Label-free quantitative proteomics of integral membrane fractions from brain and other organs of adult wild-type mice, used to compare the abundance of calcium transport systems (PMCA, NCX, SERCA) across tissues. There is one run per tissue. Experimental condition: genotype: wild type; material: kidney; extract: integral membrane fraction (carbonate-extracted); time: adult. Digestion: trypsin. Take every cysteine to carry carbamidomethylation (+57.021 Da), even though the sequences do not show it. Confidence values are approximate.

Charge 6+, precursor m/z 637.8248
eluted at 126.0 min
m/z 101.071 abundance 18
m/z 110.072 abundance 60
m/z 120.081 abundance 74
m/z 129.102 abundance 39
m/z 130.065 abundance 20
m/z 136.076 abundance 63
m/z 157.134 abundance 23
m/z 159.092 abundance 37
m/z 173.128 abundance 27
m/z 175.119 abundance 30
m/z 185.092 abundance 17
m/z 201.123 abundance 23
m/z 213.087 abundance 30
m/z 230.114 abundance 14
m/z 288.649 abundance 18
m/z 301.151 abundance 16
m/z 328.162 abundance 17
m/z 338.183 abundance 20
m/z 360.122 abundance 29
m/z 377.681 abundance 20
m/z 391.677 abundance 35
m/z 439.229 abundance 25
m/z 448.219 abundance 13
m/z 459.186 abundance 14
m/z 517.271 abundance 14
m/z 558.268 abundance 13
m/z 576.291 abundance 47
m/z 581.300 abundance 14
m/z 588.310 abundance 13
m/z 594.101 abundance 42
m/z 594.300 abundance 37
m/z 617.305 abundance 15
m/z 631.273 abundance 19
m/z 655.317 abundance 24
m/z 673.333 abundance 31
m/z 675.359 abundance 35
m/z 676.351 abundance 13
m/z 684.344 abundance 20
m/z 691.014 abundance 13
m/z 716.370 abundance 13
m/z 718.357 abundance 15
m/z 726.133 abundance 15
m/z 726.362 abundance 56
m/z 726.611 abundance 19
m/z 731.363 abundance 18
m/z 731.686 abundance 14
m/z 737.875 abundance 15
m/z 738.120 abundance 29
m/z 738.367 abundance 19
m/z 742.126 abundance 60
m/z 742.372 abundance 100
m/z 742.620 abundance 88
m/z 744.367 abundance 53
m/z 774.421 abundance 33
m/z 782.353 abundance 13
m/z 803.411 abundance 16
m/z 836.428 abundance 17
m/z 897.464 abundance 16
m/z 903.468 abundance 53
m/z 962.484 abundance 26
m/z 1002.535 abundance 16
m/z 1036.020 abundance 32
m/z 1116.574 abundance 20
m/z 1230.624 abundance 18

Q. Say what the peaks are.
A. y1+ +R (175.119); y2+ +Y (338.183); y3+ +T (439.229); y4+ +H (576.291); y4++ (288.649); y5+ +V (675.359); y6+ +V (774.421); y7+ +E (903.468); y8+ +V (1002.535); y9+ +N (1116.574); y10+ +N (1230.624); y11++ +H (684.344); y16++ (962.484); y17++ +F (1036.020); y17+++ (691.014); y20+++ +SHL (803.411); y21+++ +V (836.428); b2+ +IS (201.123); b6+ (673.333); b7+ +A (744.367); b20+++ (738.367); b6-H2O+ (655.317); b7-H2O+ (726.362); a2+ (173.128); a7+ (716.370); PD-CO internal (185.092); PD internal (213.087); TQ internal (230.114); TQA internal (301.151); NNV internal (328.162); PDM[+15.9949] internal (360.122); imm Q (101.071); imm H (110.072); imm F (120.081); imm Y (136.076); imm W (159.092)

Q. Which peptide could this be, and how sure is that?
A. ISGWTQALPDM[+15.9949]VVSHLFGKEEIHNNVEVVHTYR (99%)

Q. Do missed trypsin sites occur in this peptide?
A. Cleavage did not occur after K19; the total is 1.

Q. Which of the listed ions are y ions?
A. y1, y2, y3, y4, y5, y6, y7, y8, y9, y10, y11, y16, y17, y20 and y21.

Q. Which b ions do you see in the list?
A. b2, b6, b7 and b20.

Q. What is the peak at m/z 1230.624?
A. The ion y10+ accounts for m/z 1230.624: the last 10 residues (NNVEVVHTYR), charge 1+.